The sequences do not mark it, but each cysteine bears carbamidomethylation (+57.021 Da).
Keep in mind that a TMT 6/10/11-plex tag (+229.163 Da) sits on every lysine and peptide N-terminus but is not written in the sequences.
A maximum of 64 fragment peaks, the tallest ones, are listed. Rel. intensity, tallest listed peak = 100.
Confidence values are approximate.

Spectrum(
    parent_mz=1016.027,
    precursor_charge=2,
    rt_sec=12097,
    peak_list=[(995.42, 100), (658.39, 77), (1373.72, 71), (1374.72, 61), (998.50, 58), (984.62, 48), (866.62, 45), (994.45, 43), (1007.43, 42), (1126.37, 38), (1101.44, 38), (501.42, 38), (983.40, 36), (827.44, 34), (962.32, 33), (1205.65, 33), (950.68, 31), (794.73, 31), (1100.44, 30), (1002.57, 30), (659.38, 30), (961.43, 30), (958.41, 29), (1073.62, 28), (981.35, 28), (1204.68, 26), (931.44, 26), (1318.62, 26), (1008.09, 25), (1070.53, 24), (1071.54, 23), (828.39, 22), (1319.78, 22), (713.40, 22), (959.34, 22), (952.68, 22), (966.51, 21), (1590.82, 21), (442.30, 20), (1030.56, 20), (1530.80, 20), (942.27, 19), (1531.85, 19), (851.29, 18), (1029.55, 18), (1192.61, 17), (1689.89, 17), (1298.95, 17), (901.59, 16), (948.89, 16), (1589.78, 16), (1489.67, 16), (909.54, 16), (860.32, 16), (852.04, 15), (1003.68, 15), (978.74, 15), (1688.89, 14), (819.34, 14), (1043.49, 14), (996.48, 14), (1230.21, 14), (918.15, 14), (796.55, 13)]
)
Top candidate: LVTDCIAAMNPDNVLR (0.99)
Modifications: only the fixed ones; Chemical formula: C83[13C]4H148N23[15N]O27S2; Calculated mass: 2030.0492 Da; Matched intensity: 46%; Bond coverage: 9 of 15; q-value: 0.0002; Protein match: 3'(2'),5'-bisphosphate nucleotidase 1 (Bpnt1, Q9Z1N4); Location: 202-217; Species: Rattus norvegicus; Order not shown by the fragments: T3-D4, C5-I6, P11-D12, N13-R16
Marked peaks: 501.42 -> y4, 713.40 -> y6, 827.44 -> y7, 958.41 -> y8, 1029.55 -> y9, 1100.44 -> y10, 1373.72 -> y12, 1589.78 -> y14, 1688.89 -> y15, 442.30 -> b2, 658.39 -> b4, 931.44 -> b6, 1002.57 -> b7, 1073.62 -> b8, 1204.68 -> b9, 1318.62 -> b10, 1530.80 -> b12, 984.62 -> b7-H2O, 1007.43 -> p-H2O(2+), 659.38 -> b4 13C, 828.39 -> y7 13C, 959.34 -> y8 13C, 1003.68 -> b7 13C, 1319.78 -> b10 13C, 1374.72 -> y12 13C, 1531.85 -> b12 13C, 1689.89 -> y15 13C

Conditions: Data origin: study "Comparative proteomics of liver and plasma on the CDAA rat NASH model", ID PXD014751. The sample analysed here came from Rattus norvegicus. Conditions of this sample: strain: Han Wistar (RjHan:WI); time: 12 weeks on diet; diet: CDAA and CSAA animals mixed in one TMT plex. Proteins were digested with trypsin. The spectra come from Orbitrap Fusion Lumos, and fragmentation was by CID. Fragment masses are of low resolution, good to about 0.5 m/z.